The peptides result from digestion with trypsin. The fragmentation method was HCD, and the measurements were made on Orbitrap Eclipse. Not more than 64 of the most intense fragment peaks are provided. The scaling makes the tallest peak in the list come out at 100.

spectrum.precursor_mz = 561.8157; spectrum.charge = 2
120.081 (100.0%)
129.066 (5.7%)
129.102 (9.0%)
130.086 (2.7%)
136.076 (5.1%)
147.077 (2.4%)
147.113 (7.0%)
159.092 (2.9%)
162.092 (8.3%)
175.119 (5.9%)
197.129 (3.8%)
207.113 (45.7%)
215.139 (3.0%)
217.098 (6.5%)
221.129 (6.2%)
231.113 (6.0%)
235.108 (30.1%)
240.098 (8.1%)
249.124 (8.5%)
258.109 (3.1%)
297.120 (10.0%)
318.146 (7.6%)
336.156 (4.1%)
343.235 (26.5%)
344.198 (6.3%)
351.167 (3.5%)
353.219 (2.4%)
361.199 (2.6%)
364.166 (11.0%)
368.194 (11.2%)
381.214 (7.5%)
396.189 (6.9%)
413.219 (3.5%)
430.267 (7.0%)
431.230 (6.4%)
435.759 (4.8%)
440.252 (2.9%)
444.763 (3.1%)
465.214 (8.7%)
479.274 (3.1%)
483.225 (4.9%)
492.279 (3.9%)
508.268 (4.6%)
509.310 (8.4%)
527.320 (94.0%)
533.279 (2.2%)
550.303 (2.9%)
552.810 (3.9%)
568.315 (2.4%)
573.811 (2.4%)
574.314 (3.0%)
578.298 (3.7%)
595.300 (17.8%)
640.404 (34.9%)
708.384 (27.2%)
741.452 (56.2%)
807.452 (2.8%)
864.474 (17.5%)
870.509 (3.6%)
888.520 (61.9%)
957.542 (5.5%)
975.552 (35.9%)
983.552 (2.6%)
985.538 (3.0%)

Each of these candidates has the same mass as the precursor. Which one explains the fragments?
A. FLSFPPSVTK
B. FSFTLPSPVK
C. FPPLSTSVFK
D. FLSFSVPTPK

B, which is FSFTLPSPVK. b and y ions matched in the spectrum: 2 for A, 11 for B, 2 for C and 2 for D.

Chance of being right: 0.99
Peaks accounted for: 147.113: y1, 343.235: y3, 430.267: y4, 527.320: y5, 640.404: y6, 741.452: y7, 888.520: y8, 444.763: y8++, 975.552: y9, 235.108: b2, 483.225: b4, 129.102: y1-H2O, 130.086: y1-NH3, 509.310: y5-H2O, 870.509: y8-H2O, 435.759: y8-H2O++, 957.542: y9-H2O, 479.274: y9-H2O++, 217.098: b2-H2O, 364.166: b3-H2O, 465.214: b4-H2O, 578.298: b5-H2O, 207.113: a2, 552.810: precursor-H2O++, 197.129: internal PV, 215.139: internal TL, 221.129: internal FT-CO, 231.113: internal FT-H2O, 249.124: internal FT, 318.146: internal SFT-H2O, 336.156: internal SFT, 381.214: internal PSPV, 120.081: imm(F)
Apparently also in the isolation window: EQGVLSFWR, 2+, precursor 561.29. Ions: 175.119: y1, 258.109: b2, 361.199: y2, 508.268: y3, 595.300: y4, 708.384: y5, 807.452: y6, 864.474: y7